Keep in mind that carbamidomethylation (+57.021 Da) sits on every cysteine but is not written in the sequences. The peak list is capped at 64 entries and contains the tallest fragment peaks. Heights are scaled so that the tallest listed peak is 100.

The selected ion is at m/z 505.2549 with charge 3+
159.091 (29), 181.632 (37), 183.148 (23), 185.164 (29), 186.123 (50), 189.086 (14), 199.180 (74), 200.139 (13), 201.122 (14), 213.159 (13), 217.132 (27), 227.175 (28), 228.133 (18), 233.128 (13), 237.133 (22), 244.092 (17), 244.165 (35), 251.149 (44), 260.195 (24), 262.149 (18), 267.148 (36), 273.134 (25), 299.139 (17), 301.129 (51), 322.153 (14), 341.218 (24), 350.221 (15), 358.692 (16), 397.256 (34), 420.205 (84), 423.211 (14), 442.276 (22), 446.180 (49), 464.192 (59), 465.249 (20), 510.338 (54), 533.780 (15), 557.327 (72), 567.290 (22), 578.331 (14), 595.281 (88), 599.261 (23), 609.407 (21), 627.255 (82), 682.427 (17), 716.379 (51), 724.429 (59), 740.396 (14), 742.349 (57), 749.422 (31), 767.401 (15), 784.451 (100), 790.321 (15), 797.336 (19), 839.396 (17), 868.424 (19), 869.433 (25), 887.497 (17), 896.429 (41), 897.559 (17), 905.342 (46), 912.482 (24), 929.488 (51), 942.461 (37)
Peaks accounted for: 627.255 is b4 | 464.192 is b3 | 724.429 is y6 | 510.338 is y4 | 301.129 is b2 | 446.180 is b3-18 | 905.342 is b6 | 397.256 is y3 | 273.134 is a2 | 260.195 is y2 | 599.261 is a4 | 609.407 is y5 | 887.497 is y7 | 790.321 is b5 | 350.221 is int(VLH)
Likeliest peptide: HYYYYDVLHLK
Reliability: 99%
Matched intensity: 27%
Backbone bonds with an ion: 8 of 10
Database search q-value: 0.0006
Observed mass: 1512.743 Da

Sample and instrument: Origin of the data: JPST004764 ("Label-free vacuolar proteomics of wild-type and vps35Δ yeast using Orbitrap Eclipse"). Origin (species): Saccharomyces cerevisiae. The sample: strain: BY4741; material: isolated vacuoles; genotype: vps35 deletion; time: stationary phase. The proteins had been digested by trypsin. Instrument: Orbitrap Eclipse, HCD.